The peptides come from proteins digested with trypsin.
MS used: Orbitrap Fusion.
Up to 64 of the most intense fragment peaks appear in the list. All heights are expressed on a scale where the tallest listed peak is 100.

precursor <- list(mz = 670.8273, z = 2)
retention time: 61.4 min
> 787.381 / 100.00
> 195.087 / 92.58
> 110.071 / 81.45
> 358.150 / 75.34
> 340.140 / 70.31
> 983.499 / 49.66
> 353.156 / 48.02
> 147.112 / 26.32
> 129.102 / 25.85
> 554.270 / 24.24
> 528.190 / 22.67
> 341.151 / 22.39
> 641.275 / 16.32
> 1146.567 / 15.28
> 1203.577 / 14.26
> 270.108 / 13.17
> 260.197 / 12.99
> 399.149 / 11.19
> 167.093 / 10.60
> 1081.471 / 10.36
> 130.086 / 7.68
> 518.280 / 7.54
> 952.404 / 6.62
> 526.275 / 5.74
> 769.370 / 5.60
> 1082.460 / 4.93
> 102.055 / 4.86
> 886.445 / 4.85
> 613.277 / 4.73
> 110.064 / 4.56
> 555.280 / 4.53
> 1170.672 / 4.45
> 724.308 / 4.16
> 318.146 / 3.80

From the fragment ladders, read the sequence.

The 2+ precursor at m/z 670.8273 corresponds to a neutral mass of 1339.640 Da.

y ladder, read from the C-terminal end, beginning with water plus a proton (19.018):
y1 147.112: +128.094 = K
y2 260.197: +113.085 = L/I
y4 518.280: +258.083 = perhaps E + E
y ion 787.381: +269.101 = a stretch that the mass alone does not identify
y ion 886.445: +99.064 = V
y ion 983.499: +97.054 = P
y ion 1146.567: +163.068 = Y
y ion 1203.577: +57.010 = G
From: last y ion; to: whole peptide (MH+); difference: 137.07 = H

From a start of one proton (1.007), the b ions read from the N-terminal end:
b2 195.087: +194.080 = a gap, perhaps G + H
b3 358.150: +163.063 = Y
b5 554.270: +196.120 = a gap, perhaps P + V
b ion 952.404: +398.134 = a stretch that the mass alone does not identify
MH+ - H2O - last b ion: 370.23 = a stretch that the mass alone does not identify

From b 952.404, y 518.280 and the neutral mass: 129.03 = E
From b 952.404, y 260.197 and the neutral mass: 129.05 = E

Combined: HGYPV<269.101>EELK. These steps give only the mass of each gap. L is written for L/I.

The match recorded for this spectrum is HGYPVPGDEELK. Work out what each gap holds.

PGD weighs 269.101, for the gap of 269.101.
Peptide mass: 1339.641 Da (calculated).

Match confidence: 0.99
Interpreted peaks:
102.055 → imm E
110.071 → imm H
129.102 → y1-H2O+
130.086 → y1-NH3+
147.112 → y1+
167.093 → a2+
195.087 → b2+
260.197 → y2+
270.108 → int. PGD
318.146 → int. GYP
340.140 → b3-H2O+
358.150 → b3+
399.149 → int. PGDE
518.280 → y4+
526.275 → a5+
528.190 → int. PGDEE
554.270 → b5+
641.275 → int. PGDEEL
769.370 → y7-H2O+
787.381 → y7+
886.445 → y8+
952.404 → b9+
983.499 → y9+
1146.567 → y10+
1203.577 → y11+